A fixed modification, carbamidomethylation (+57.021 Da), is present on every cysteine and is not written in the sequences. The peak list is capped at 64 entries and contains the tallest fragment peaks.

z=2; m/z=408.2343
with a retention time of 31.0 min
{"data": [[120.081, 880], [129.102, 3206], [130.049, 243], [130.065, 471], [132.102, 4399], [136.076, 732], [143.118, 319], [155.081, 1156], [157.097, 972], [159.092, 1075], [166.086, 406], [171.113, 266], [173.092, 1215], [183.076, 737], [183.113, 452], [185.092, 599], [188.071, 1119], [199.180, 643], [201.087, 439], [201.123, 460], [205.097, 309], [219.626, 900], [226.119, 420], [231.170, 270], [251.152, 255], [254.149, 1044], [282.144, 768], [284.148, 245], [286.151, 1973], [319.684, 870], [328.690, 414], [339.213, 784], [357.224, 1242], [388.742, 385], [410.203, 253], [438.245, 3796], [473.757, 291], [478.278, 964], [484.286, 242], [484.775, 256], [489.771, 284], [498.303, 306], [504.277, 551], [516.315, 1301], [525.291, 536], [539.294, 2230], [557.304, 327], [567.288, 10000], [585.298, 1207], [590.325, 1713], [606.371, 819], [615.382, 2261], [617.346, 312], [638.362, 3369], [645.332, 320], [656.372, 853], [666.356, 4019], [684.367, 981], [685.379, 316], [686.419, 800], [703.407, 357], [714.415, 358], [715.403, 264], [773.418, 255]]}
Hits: {"EAVREVL": "confident"}
Modified residues: none | Formula: C35H62N10O12 | Calculated mass: 814.4549 Da | Error: -1.0 ppm | Intensity explained: 54% | Cleavages seen: 5 of 6 | Protein match: Large ribosomal subunit protein uL1 (RPL10A, P62906) | Residues: 12-18 | Measured neutral mass: 814.454 Da | Order not fixed by the main ion series: R4-E5
Assignments: 132.102 is y1, 143.118 is internal AV-CO, 171.113 is internal AV, 173.092 is a2, 183.076 is b2-H2O, 201.087 is b2, 219.626 is b4-H2O^2, 231.170 is y2, 282.144 is b3-H2O, 284.148 is b5-H2O^2, 286.151 is internal RE, 438.245 is b4-H2O, 484.286 is internal VREV, 498.303 is y4-H2O, 516.315 is y4, 557.304 is a5, 567.288 is b5-H2O, 585.298 is b5, 615.382 is y5, 656.372 is a6, 666.356 is b6-H2O, 684.367 is b6, 686.419 is y6

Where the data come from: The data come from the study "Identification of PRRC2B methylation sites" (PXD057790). The sample material stems from Homo sapiens. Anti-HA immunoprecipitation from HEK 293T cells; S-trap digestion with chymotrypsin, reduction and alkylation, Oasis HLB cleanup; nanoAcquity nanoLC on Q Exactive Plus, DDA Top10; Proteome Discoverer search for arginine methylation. The sample: strain: HEK 293T; extract: chymotrypsin digest. Digestion was done with chymotrypsin. Frag. method: HCD.